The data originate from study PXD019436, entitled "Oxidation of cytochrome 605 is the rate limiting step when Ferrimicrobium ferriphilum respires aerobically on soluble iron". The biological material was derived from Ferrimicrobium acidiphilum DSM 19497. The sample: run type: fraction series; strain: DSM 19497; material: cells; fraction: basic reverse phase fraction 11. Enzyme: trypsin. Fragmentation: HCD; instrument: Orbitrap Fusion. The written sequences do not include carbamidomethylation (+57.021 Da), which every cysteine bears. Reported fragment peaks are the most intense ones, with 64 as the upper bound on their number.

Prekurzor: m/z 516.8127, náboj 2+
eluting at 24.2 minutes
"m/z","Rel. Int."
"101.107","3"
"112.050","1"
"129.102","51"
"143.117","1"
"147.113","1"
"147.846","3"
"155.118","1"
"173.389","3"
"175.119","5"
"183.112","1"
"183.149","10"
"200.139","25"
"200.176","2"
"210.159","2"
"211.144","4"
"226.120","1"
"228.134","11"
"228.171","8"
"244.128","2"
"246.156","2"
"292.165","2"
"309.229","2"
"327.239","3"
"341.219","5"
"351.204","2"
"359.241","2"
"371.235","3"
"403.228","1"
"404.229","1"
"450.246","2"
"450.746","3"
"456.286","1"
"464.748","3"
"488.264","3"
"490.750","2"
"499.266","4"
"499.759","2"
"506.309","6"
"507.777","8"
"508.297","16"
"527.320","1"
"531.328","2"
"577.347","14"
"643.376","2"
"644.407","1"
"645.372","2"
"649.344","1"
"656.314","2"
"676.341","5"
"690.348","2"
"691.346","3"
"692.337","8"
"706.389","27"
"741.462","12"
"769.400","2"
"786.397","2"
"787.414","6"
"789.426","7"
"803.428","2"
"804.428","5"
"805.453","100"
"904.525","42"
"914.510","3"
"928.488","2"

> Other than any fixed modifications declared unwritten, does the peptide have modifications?
No, there is none to report.

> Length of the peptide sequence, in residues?
The peptide is 9 residues long.

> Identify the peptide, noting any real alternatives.
1) KVVEAFLAR (99%)

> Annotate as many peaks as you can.
101.107,a1+
175.119,y1+
200.176,a2+
210.159,b2-H2O+
211.144,b2-NH3+
228.171,b2+
246.156,y2+
309.229,b3-H2O+
327.239,b3+
359.241,y3+
403.228,y7++
456.286,b4+
506.309,y4+
508.297,precursor-NH3++
527.320,b5+
577.347,y5+
706.389,y6+
805.453,y7+
904.525,y8+